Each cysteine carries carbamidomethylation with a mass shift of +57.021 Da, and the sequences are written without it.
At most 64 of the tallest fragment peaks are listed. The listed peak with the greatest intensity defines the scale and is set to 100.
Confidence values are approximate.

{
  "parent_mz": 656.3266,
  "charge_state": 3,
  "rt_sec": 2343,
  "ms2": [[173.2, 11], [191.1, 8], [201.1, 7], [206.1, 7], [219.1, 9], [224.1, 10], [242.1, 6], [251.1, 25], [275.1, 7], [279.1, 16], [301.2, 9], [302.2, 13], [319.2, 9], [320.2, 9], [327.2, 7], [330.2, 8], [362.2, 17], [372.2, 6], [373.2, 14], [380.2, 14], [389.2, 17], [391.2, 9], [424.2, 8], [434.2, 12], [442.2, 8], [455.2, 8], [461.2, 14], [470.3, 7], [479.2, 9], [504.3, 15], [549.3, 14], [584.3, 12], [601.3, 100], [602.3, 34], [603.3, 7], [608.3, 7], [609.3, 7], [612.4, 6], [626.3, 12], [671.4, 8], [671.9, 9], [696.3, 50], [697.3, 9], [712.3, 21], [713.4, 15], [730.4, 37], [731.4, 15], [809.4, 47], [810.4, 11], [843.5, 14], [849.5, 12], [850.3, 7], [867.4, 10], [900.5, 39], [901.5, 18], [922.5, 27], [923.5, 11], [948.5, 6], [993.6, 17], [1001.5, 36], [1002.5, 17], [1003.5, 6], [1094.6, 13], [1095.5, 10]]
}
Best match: MFTVFPGSVTGIEPDNQK
Confidence: 99%
Molecular formula: C88H135N21O28S
Calculated monoisotopic mass: 1965.9506 Da
Precursor error: +3.7 ppm
Species: Nitrosopumilus maritimus
Observed mass: 1965.958 Da
Order not fixed by the main ion series: M1-F2, P6-S8, Q17-K18
Assigned peaks: a2 at 251.1; y2 at 275.1; b2 at 279.1; y5(2+) at 301.2; b3-H2O or b6(2+) at 362.2; y3-NH3 at 372.2; b3 at 380.2; y3 at 389.2; b4-H2O at 461.2; b4 at 479.2; y4 at 504.3; y5-NH3 at 584.3; y5 at 601.3; y5+i at 602.3; b5-H2O at 608.3; b5-NH3 at 609.3; b5 at 626.3; y13(2+) at 671.4; y6-H2O at 712.3; y6 at 730.4; y6+i at 731.4; y7 at 843.5; b8-H2O at 849.5; b8-H2O+i at 850.3; b8 at 867.4; y8 at 900.5; y8+i at 901.5; b9-H2O at 948.5; y9 at 1001.5; y9+i at 1002.5

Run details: Derived from Nitrosopumilus maritimus SCM1. The study asks how growth temperature and iron availability interact to shape iron requirements and iron use efficiency in the marine ammonia-oxidizing archaeon Nitrosopumilus maritimus SCM1. Cultures were grown at 23, 27 and 32 °C under low-iron (250 nM) and high-iron (1.25 µM) conditions, and whole-cell proteomes were compared. The sample: strain: SCM1; material: whole cells; medium: trace metal clean medium with 1 mM ammonia. Enzyme: trypsin. The data come from Orbitrap Fusion. Low-resolution MS/MS; allow 0.5 m/z on fragment masses.